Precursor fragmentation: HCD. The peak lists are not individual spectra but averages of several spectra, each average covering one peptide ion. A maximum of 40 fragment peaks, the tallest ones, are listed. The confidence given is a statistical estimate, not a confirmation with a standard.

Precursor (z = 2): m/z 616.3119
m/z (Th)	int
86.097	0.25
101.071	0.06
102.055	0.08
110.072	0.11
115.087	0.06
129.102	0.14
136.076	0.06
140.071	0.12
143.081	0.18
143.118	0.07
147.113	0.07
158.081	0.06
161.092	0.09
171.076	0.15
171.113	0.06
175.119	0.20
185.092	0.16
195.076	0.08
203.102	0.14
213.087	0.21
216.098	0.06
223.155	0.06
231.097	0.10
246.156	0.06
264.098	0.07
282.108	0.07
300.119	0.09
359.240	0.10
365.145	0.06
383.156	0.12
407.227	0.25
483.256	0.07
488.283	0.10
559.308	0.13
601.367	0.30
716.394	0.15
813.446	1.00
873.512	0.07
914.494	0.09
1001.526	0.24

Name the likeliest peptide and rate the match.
{"ETSTPDLELAR": 0.99}

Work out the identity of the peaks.
175.12: y1 | 246.16: y2 | 359.24: y3 | 488.28: y4 | 601.37: y5 | 716.39: y6 | 813.45: y7 | 407.23: y7²⁺ | 914.49: y8 | 1001.53: y9 | 231.10: b2 | 213.09: b2-H2O | 300.12: b3-H2O | 102.06: a1 | 203.10: a2 | 86.10: immonium L/I